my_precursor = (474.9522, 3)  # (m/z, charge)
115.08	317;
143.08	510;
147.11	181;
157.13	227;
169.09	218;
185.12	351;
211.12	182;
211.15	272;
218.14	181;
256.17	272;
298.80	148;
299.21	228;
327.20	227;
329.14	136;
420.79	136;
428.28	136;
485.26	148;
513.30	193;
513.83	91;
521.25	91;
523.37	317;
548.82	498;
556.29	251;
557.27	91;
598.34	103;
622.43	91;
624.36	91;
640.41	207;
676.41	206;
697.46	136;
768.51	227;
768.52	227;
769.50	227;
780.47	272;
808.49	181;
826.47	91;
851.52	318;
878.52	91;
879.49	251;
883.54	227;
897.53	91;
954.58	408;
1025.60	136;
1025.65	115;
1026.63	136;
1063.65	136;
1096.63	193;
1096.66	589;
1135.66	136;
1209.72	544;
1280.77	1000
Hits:
1. AAALAAADARIPLAK, probability 0.99
Calculated mass: 1421.8354 Da
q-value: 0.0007
Protein match: Bifunctional aldehyde-alcohol dehydrogenase AdhE (adhE, P0A9Q8)
Location: 37-51
Organism: Escherichia coli
Residues whose order the peaks leave open: R10-K15
Identified fragments:
256.17,int(AAL)
299.21,a(4)
327.20,b(4)
329.14,int(AAAD)
513.30,y(10) 2+
548.82,y(11) 2+
676.41,y(14) 2+
697.46,y(6)
768.51,y(7)
883.54,y(8)
954.58,y(9)
1025.60,y(10)
1096.66,y(11)
1209.72,y(12)
1280.77,y(13)

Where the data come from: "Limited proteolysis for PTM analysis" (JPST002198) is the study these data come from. The sample was digested using trypsin. Instrument of acquisition: TripleTOF 5600.